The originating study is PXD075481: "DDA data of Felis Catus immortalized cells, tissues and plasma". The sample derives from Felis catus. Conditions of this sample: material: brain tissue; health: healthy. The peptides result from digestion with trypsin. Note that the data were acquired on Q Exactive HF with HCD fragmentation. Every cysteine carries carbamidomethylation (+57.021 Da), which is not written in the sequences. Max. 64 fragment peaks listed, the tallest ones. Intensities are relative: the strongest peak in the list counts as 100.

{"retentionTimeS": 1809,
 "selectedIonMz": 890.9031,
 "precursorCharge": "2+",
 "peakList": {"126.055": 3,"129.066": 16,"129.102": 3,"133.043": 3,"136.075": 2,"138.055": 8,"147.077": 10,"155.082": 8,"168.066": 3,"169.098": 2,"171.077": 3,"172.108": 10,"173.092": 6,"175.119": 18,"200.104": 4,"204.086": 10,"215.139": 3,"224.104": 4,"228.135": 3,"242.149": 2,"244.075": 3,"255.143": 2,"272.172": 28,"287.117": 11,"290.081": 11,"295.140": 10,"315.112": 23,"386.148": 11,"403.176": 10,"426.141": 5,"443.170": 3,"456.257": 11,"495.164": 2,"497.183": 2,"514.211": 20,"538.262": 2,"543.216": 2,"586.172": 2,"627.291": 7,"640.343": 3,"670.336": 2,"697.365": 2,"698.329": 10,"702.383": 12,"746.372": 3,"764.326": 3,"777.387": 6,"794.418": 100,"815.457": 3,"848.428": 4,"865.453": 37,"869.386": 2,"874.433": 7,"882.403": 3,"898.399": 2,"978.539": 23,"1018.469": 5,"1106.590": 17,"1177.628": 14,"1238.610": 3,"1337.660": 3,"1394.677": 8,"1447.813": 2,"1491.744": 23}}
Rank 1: ECPGCAQLAPGPSPSPR (0.99)
Modified residues: only the fixed ones | Mass error: -6.5 ppm | Share of listed intensity explained: 71% | Bonds covered: 13 of 16 | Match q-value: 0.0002 | Protein: NMDA receptor synaptonuclear signaling and neuronal migration factor (NSMF, A0ABI8AN00) | Protein's organism: Felis catus | Observed mass: 1779.792 Da
Fragment ions: 133.043 imm(C(cam)), 155.082 int(PG), 169.098 int(AP), 172.108 int(AQ-CO), 175.119 y1, 200.104 int(AQ), 242.149 int(QL), 255.143 y2-NH3, 272.172 y2, 290.081 b2, 315.112 int(CPG), 386.148 int(PGCA), 426.141 b4-H2O, 456.257 y4, 514.211 int(PGCAQ), 586.172 b5-H2O, 627.291 int(PGCAQL), 640.343 y6, 697.365 y7, 746.372 y15++, 777.387 y8-NH3, 794.418 y8, 848.428 y9-NH3, 865.453 y9, 882.403 parent-NH3++, 978.539 y10, 1106.590 y11, 1177.628 y12, 1337.660 y13, 1394.677 y14, 1491.744 y15